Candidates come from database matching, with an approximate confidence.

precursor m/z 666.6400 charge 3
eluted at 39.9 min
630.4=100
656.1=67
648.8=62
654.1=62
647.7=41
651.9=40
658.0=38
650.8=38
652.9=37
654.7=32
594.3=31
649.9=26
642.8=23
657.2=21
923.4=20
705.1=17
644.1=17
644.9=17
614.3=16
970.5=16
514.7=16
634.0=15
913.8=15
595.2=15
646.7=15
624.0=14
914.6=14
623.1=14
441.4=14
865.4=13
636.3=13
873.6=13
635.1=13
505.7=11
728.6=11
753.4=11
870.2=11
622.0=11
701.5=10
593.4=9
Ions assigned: 753.4 [y7]; 970.5 [y9 +GC[Carbamidomethyl]]; 514.7 [b9(2+)]; 923.4 [b17(2+)]; 701.5 [b13-H2O(2+)]
Shortlist:
  AMHQAQTMEGC[Carbamidomethyl]SSPMVVK[Label:13C(6)] - 45%
  something else - 55%

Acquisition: The origin of the sample is Mus musculus. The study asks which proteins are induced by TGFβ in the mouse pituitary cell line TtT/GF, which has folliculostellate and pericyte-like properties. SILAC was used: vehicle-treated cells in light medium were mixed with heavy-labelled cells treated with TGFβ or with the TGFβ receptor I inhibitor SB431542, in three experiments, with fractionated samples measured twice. The sample: strain: TtT/GF; material: cultured cells; silac mix: vehicle (light) and TGFβ (heavy); fraction: fraction 15. Digestion enzyme: trypsin. The instrument used was LTQ Orbitrap. MS2 resolution: low (0.5 m/z tolerance).